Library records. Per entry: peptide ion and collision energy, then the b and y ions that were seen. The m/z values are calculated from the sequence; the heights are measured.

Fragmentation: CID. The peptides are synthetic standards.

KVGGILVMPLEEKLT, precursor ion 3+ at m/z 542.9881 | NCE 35
233.150 = 2% y2
334.229 = 4% b7++
361.245 = 4% y3
399.749 = 13% b8++
415.237 = 73% y7++
448.275 = 8% b9++
455.298 = 3% b5
480.757 = 19% y8++
490.287 = 8% y4
504.817 = 10% b10++
530.291 = 1% y9++
568.382 = 6% b6
569.339 = 7% b11++
586.833 = 2% y10++
619.330 = 11% y5
633.860 = 4% b12++
667.450 = 34% b7
671.886 = 2% y12++
697.907 = 17% b13++
700.397 = 1% y13++
732.414 = 5% y6
754.449 = 100% b14++
798.491 = 43% b8
829.467 = 36% y7
960.507 = 2% y8

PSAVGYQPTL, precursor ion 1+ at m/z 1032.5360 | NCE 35
330.202 = 6% y3
355.198 = 3% b4
412.219 = 3% b5
458.261 = 6% y4
575.282 = 14% b6
678.346 = 2% y6
703.341 = 100% b7
777.414 = 11% y7
800.394 = 6% b8
848.451 = 4% y8
901.441 = 48% b9
935.483 = 1% y9

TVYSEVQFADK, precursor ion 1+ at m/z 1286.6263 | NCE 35
364.187 = 1% b3
451.219 = 5% b4
480.245 = 57% y4
580.261 = 16% b5
608.304 = 66% y5
679.330 = 29% b6
707.372 = 78% y6
807.388 = 25% b7
836.415 = 25% y7
923.447 = 58% y8
954.457 = 45% b8
1025.494 = 20% b9
1086.510 = 100% y9
1140.521 = 25% b10
1185.579 = 5% y10

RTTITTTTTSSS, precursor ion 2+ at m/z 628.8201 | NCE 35
193.082 = 12% y2
258.156 = 3% b2
280.114 = 18% y3
359.204 = 12% b3
381.162 = 30% y4
388.219 = 6% b7++
438.743 = 9% b8++
472.288 = 82% b4
482.209 = 48% y5
489.267 = 18% b9++
532.783 = 24% b10++
573.336 = 61% b5
576.299 = 61% b11++
583.257 = 70% y6
674.383 = 45% b6
684.305 = 30% y7
775.431 = 82% b7
785.352 = 73% y8
876.479 = 82% b8
977.526 = 100% b9
999.484 = 3% y10
1064.558 = 82% b10

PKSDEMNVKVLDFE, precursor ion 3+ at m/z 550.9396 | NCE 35
295.129 = 7% y2
344.652 = 2% b6++
401.674 = 2% b7++
410.156 = 5% y3
428.214 = 2% b4
451.208 = 5% b8++
482.261 = 1% y8++
515.255 = 5% b9++
523.240 = 28% y4
564.790 = 5% b10++
612.302 = 1% y10++
621.332 = 31% b11++
622.308 = 7% y5
669.816 = 5% y11++
678.845 = 43% b12++
688.297 = 2% b6
713.332 = 2% y12++
750.403 = 6% y6
752.379 = 100% b13++
802.340 = 1% b7
849.472 = 2% y7
901.408 = 3% b8

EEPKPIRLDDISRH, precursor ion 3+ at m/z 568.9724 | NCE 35
259.092 = 4% b2
506.270 = 4% y8++
512.294 = 24% y4
539.798 = 8% b9++
562.812 = 18% y9++
597.312 = 4% b10++
611.339 = 100% y10++
627.321 = 16% y5
675.386 = 4% y11++
723.912 = 84% y12++
775.420 = 18% b13++

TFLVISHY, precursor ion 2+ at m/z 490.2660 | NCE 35
182.081 = 26% y1
249.123 = 51% b2
309.666 = 3% y5++
319.140 = 7% y2
362.207 = 33% b3
366.208 = 4% y6++
399.729 = 56% b7++
406.172 = 17% y3
439.742 = 3% y7++
461.276 = 37% b4
519.256 = 51% y4
574.360 = 9% b5
618.325 = 44% y5
661.392 = 3% b6
731.409 = 100% y6
798.451 = 33% b7